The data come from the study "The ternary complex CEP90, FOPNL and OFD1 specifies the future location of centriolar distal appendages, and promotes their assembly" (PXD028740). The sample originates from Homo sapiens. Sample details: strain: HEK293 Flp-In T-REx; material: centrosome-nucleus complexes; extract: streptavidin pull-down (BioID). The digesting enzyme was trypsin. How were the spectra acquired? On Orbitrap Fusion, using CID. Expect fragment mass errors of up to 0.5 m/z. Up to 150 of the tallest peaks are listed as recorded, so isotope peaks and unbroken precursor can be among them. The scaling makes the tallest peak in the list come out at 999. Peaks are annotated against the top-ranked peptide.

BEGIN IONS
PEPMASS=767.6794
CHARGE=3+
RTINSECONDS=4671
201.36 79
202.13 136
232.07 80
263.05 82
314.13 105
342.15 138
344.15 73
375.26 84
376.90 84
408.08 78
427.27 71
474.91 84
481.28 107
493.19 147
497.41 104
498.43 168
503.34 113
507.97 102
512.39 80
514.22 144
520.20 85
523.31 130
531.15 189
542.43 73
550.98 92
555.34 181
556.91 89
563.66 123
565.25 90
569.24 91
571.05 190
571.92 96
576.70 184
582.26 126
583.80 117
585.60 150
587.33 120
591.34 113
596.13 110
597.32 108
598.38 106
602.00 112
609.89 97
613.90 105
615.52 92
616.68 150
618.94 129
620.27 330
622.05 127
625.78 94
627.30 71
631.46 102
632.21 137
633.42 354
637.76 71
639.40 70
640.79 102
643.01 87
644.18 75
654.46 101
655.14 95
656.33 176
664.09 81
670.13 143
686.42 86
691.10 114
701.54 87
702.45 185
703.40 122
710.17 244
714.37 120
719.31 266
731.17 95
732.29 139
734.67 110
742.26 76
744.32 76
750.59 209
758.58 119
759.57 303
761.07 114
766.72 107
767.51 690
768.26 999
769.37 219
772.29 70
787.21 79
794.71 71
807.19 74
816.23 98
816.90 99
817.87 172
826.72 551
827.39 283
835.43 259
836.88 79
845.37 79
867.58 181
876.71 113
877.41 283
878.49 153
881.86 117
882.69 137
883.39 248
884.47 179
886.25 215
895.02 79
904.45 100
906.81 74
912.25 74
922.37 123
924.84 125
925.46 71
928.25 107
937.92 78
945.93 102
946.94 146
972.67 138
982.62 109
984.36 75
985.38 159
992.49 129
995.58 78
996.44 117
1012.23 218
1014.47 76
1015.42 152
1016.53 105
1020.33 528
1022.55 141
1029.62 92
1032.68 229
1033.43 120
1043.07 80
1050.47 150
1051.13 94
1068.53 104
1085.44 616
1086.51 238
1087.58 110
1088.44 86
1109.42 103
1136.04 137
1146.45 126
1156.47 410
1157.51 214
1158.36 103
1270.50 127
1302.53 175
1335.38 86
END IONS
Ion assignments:
- 883.39: y7
- 984.36: y8 +T
- 1085.44: y9 +T
- 1156.47: y10 +A
- 835.43: y15^2+
- 886.25: y16^2+ +T
- 1050.47: y19^2+ +SEL
- 202.13: b2 +SN
- 531.15: b5 +SEL
- 632.21: b6 +T
- 710.17: b14^2+
- 884.47: y7 isotope
- 1086.51: y9 isotope
- 1157.51: y10 isotope
Best hit: SNSELTPSESLATTDDETFEK
Estimated confidence: 70%
Lower-ranked matches: none found